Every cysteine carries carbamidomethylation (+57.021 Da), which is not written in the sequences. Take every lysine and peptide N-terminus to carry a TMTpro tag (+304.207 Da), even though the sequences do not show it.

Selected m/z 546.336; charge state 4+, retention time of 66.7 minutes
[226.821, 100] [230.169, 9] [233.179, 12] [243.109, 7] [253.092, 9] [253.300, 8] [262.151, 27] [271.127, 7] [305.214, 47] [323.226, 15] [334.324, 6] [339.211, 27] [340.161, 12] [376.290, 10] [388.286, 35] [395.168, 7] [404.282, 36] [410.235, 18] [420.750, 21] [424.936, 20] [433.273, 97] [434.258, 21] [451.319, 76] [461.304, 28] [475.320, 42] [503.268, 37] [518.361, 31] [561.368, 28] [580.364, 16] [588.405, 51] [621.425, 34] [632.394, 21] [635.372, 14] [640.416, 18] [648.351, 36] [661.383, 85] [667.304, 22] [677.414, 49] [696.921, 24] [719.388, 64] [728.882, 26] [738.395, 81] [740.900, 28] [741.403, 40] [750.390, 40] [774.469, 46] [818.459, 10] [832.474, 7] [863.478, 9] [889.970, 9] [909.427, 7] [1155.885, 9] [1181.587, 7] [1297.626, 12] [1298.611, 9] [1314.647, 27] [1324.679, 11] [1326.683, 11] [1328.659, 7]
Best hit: VN[Deamidated]EALAGKLPEK, probable
Calculated mass: 2181.3191 Da | Matched intensity: 27% | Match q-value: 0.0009 | Organism: Bdellovibrio bacteriovorus | Neutral mass: 2181.315 Da | Order taken from the database: N2-E3, G7-K8
Peak identities:
305.214 → whole tag
339.211 → y3++
376.290 → a1
404.282 → b1
451.319 → y1
561.368 → AGK internal
580.364 → y2
640.416 → y6++
648.351 → b3
677.414 → y3
696.921 → b8++
719.388 → b4
832.474 → b5

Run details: Digestion of the proteins employed trypsin. The mass spectrometer used for acquisition was Orbitrap Fusion Lumos.